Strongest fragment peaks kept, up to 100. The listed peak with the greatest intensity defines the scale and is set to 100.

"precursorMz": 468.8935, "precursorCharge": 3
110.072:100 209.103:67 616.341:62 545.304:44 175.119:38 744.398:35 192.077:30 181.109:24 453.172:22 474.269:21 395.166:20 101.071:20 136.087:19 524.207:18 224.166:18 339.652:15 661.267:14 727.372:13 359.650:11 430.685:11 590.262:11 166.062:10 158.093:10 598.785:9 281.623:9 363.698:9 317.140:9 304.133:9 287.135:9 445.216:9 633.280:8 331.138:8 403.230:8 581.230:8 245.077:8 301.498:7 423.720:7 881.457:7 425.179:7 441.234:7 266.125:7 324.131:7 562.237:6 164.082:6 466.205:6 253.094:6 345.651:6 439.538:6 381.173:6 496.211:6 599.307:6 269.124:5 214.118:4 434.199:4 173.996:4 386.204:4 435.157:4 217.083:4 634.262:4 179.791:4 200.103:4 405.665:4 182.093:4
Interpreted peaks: 110.07 H immonium, 209.10 b2, 616.34 y6, 545.30 y5, 175.12 y1, 744.40 y7, 181.11 a2, 453.17 b4, 474.27 y4, 395.17 b7²⁺, 101.07 Q immonium, 524.21 b5, 661.27 b6, 727.37 y7-NH3, 430.69 b8²⁺, 158.09 y1-NH3, 598.79 y11²⁺, 363.70 y7-H2O²⁺, 287.14 y2-NH3, 445.22 y12³⁺, 331.14 b6²⁺, 403.23 y3, 245.08 internal-DE, 881.46 y8, 425.18 a4, 441.23 y8²⁺, 266.13 internal-HQ, 324.13 b3, 466.21 b9²⁺, 253.09 internal-HD, 496.21 a5, 599.31 y6-NH3, 214.12 internal-AAA, 386.20 y3-NH3, 435.16 b4-H2O, 217.08 internal-DE-CO, 200.10 internal-QA
Potential peptides:
* AHDEAHQAAAVER 0.99
Calculated mass: 1403.6542 Da
Precursor mass error: +3.2 ppm
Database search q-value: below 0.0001
Precursor neutral mass: 1403.659 Da

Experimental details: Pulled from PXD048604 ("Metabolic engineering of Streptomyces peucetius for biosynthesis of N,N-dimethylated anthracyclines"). Organism: Streptomyces peucetius subsp. caesius. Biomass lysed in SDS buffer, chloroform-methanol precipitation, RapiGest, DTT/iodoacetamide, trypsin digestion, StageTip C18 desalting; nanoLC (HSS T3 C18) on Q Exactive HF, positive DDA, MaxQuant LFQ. The peptides come from proteins digested with trypsin. Instrument: Q Exactive HF; fragmentation: HCD.